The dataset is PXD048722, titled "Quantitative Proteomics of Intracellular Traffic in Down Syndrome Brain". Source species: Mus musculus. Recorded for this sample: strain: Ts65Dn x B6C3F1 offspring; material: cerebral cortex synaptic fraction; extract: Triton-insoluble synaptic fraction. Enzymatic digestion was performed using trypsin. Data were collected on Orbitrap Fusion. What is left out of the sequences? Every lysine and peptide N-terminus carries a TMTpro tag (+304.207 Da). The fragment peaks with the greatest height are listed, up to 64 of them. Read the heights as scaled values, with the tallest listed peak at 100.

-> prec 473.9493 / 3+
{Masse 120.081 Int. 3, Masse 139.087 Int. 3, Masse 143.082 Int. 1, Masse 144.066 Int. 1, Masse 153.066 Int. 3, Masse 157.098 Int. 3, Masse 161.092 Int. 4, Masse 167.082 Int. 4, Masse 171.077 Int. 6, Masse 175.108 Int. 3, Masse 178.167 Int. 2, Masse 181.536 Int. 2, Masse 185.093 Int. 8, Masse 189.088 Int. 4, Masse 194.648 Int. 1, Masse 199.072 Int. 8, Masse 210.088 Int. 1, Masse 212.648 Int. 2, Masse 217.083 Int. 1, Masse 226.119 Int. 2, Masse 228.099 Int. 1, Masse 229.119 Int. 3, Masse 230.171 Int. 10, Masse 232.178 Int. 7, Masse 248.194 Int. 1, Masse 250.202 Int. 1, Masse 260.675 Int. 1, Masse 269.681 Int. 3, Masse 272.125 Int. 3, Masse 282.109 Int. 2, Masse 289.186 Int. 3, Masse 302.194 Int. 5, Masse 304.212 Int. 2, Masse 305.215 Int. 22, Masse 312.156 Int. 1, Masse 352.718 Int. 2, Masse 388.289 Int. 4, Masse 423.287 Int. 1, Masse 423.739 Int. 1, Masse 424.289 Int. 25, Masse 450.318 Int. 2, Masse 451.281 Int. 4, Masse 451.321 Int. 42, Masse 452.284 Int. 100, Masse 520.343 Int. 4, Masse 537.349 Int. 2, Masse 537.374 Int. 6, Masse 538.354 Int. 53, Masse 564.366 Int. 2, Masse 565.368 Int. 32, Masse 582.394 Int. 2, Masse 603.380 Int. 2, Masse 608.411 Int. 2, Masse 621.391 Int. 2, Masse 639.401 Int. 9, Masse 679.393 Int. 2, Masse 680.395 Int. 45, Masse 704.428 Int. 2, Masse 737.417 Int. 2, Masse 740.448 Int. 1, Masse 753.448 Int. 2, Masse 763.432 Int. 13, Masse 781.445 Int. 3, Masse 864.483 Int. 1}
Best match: FIDTTSK
How sure: near certain, 99%
Modified residues: only the fixed ones; Calculated mass: 1418.8266 Da; Precursor mass error: -0.4 ppm; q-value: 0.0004; Observed mass: 1418.826 Da; Residues whose order the peaks leave open: none
What each peak is: 451.321 [y1], 538.354 [y2], 269.681 [y2++], 639.401 [y3], 740.448 [y4], 452.284 [b1], 565.368 [b2], 680.395 [b3], 781.445 [b4], 520.343 [y2-H2O], 260.675 [y2-H2O++], 621.391 [y3-H2O], 763.432 [b4-H2O], 864.483 [b5-H2O], 424.289 [a1], 537.374 [a2], 753.448 [a4], 161.092 [int. TS-CO], 171.077 [int. TS-H2O], 189.088 [int. TS], 199.072 [int. DT-H2O], 217.083 [int. DT], 229.119 [int. ID], 120.081 [Imm-F], 305.215 [intact tag]